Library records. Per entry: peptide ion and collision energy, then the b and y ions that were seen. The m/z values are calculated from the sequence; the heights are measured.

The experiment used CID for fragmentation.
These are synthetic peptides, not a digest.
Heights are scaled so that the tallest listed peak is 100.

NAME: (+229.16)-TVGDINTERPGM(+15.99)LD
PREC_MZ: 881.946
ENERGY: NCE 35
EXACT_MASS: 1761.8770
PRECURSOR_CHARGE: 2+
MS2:
[602.33]=100 b4,
[608.33]=29 b9^2,
[704.34]=14 y6,
[758.89]=14 b12^2,
[815.43]=29 b13^2,
[829.46]=29 b6,
[1059.55]=29 b8,
[1161.56]=57 y10,
[1215.65]=14 b9
//

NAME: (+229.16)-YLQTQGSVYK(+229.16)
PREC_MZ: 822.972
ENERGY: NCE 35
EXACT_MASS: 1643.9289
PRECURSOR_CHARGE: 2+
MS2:
[376.28]=62 y1,
[391.73]=3 y5^2,
[393.23]=28 b1,
[506.32]=48 b2,
[539.34]=100 y2,
[570.32]=10 y8^2,
[626.86]=10 y9^2,
[634.38]=66 b3,
[638.41]=21 y3,
[725.44]=21 y4,
[735.42]=28 b4,
[782.46]=76 y5,
[863.48]=24 b5,
[910.52]=17 y6,
[920.50]=14 b6,
[1007.54]=24 b7,
[1011.57]=62 y7,
[1106.60]=28 b8,
[1139.63]=38 y8,
[1252.71]=31 y9,
[1269.67]=34 b9
//

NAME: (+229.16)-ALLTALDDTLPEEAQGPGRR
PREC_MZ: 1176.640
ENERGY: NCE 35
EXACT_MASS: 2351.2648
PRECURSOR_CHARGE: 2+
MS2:
[414.29]=12 b2,
[485.29]=2 y4,
[527.38]=15 b3,
[542.32]=2 y5,
[548.78]=1 y10^2,
[628.42]=15 b4,
[655.84]=8 y12^2,
[670.37]=2 y6,
[699.46]=16 b5,
[713.36]=9 y13^2,
[741.41]=12 y7,
[770.87]=1 y14^2,
[812.54]=16 b6,
[862.93]=3 y16^2,
[870.45]=11 y8,
[913.46]=5 y17^2,
[927.57]=98 b7,
[970.00]=2 y18^2,
[999.50]=3 y9,
[1026.54]=7 y19^2,
[1042.60]=100 b8,
[1089.58]=23 b19^2,
[1096.55]=18 y10,
[1143.65]=93 b9,
[1209.63]=5 y11,
[1256.73]=17 b10,
[1310.68]=78 y12,
[1353.78]=2 b11,
[1425.71]=64 y13,
[1482.83]=9 b12,
[1540.73]=3 y14,
[1611.87]=11 b13,
[1653.82]=1 y15,
[1682.91]=2 b14,
[1724.86]=1 y16,
[1810.96]=3 b15,
[1867.98]=2 b16
//

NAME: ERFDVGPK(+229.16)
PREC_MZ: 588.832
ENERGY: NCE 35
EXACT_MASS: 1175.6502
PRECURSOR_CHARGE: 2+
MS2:
[286.15]=7 b2,
[376.28]=26 y1,
[401.20]=1 b7^2,
[433.22]=12 b3,
[446.26]=1 y6^2,
[473.33]=30 y2,
[524.31]=100 y7^2,
[530.35]=67 y3,
[548.25]=91 b4,
[629.42]=86 y4,
[647.31]=9 b5,
[704.34]=6 b6,
[744.45]=11 y5,
[801.39]=4 b7,
[891.51]=19 y6
//

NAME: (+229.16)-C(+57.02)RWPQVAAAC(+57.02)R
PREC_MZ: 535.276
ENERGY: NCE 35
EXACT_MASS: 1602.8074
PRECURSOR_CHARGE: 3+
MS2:
[175.12]=10 y1,
[273.65]=31 b2^2,
[274.63]=2 y5^2,
[324.17]=2 y6^2,
[335.15]=2 y2,
[366.69]=13 b3^2,
[388.20]=2 y7^2,
[390.20]=5 b1,
[406.19]=10 y3,
[415.22]=7 b4^2,
[436.72]=11 y8^2,
[477.22]=27 y4,
[479.25]=36 b5^2,
[528.78]=55 b6^2,
[546.30]=11 b2,
[548.26]=50 y5,
[564.30]=15 b7^2,
[599.82]=31 b8^2,
[607.81]=7 y10^2,
[635.34]=76 b9^2,
[647.33]=38 y6,
[715.36]=100 b10^2,
[732.38]=1 b3,
[775.39]=5 y7,
[872.44]=24 y8,
[1058.52]=5 y9,
[1269.67]=1 b9
//

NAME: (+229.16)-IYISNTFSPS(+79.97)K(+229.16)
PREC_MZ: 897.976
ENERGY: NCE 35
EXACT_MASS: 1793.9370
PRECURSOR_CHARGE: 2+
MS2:
[343.25]=19 b1,
[376.28]=65 y1,
[488.24]=1 y6^2,
[506.32]=32 b2,
[543.27]=24 y2,
[545.26]=2 y7^2,
[619.40]=33 b3,
[640.33]=22 y3,
[645.32]=18 y9^2,
[706.43]=16 b4,
[726.85]=3 y10^2,
[727.36]=11 y4,
[820.48]=33 b5,
[874.43]=13 y5,
[921.52]=18 b6,
[975.47]=6 y6,
[1068.59]=32 b7,
[1089.52]=5 y7,
[1155.62]=100 b8,
[1176.55]=14 y8,
[1252.68]=8 b9,
[1289.63]=4 y9,
[1419.68]=4 b10,
[1452.70]=9 y10
//

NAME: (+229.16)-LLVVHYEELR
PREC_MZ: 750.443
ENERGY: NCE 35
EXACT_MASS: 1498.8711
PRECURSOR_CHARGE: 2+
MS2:
[288.20]=59 y2,
[343.25]=55 b1,
[355.18]=1 y5^2,
[396.27]=17 b5^2,
[417.25]=21 y3,
[423.71]=8 y6^2,
[456.34]=69 b2,
[473.24]=4 y7^2,
[477.80]=10 b6^2,
[522.78]=2 y8^2,
[542.32]=21 b7^2,
[546.29]=11 y4,
[555.41]=88 b3,
[606.84]=56 b8^2,
[654.48]=88 b4,
[663.39]=37 b9^2,
[709.35]=44 y5,
[791.53]=33 b5,
[846.41]=61 y6,
[945.48]=90 y7,
[954.60]=19 b6,
[1044.55]=93 y8,
[1083.64]=31 b7,
[1157.63]=100 y9,
[1212.68]=76 b8,
[1325.77]=25 b9
//

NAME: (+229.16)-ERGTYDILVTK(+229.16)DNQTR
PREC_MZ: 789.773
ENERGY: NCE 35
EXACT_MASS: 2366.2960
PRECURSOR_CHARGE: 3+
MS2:
[317.15]=2 y5^2,
[359.21]=3 b1,
[476.24]=29 b6^2,
[518.27]=93 y4,
[532.78]=5 b7^2,
[546.30]=7 y7^2,
[572.34]=2 b3,
[589.32]=14 b8^2,
[595.84]=3 y8^2,
[633.30]=10 y5,
[638.86]=10 b9^2,
[652.38]=9 y9^2,
[673.38]=7 b4,
[689.38]=5 b10^2,
[708.92]=97 y10^2,
[766.44]=7 y11^2,
[836.45]=3 b5,
[847.97]=2 y12^2,
[868.01]=21 b11^2,
[898.49]=2 y13^2,
[925.52]=100 b12^2,
[927.00]=16 y14^2,
[951.47]=47 b6,
[982.55]=5 b13^2,
[990.55]=7 y6,
[1005.05]=3 y15^2,
[1046.58]=5 b14^2,
[1064.56]=3 b7,
[1091.60]=7 y7,
[1097.10]=48 b15^2,
[1177.64]=3 b8,
[1190.67]=5 y8,
[1276.71]=3 b9,
[1377.76]=3 b10,
[1416.84]=3 y10
//

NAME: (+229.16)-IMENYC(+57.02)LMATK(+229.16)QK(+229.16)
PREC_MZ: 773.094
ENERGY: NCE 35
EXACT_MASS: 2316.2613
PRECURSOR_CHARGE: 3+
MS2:
[343.25]=27 b1,
[376.28]=29 y1,
[431.30]=5 y3^2,
[474.29]=15 b2,
[481.82]=18 y4^2,
[504.33]=23 y2,
[517.34]=23 y5^2,
[582.86]=15 y6^2,
[603.34]=23 b3,
[639.40]=15 y7^2,
[717.38]=29 b4,
[719.42]=32 y8^2,
[800.95]=12 y9^2,
[857.97]=48 y10^2,
[861.59]=18 y3,
[880.44]=18 b5,
[907.47]=33 b11^2,
[922.49]=15 y11^2,
[962.64]=32 y4,
[971.50]=36 b12^2,
[988.01]=100 y12^2,
[1033.68]=32 y5,
[1040.47]=17 b6,
[1153.56]=21 b7,
[1164.72]=18 y6,
[1277.80]=8 y7,
[1284.60]=9 b8,
[1355.64]=9 b9,
[1437.83]=5 y8,
[1456.68]=2 b10
//

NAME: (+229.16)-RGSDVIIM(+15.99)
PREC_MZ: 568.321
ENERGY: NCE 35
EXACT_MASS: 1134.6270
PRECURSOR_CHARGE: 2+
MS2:
[166.05]=3 y1,
[279.14]=16 y2,
[323.18]=26 b4^2,
[372.71]=13 b5^2,
[429.26]=52 b6^2,
[485.80]=100 b7^2,
[491.29]=10 y4,
[645.35]=29 b4,
[744.42]=13 b5,
[857.50]=45 b6,
[970.59]=29 b7
//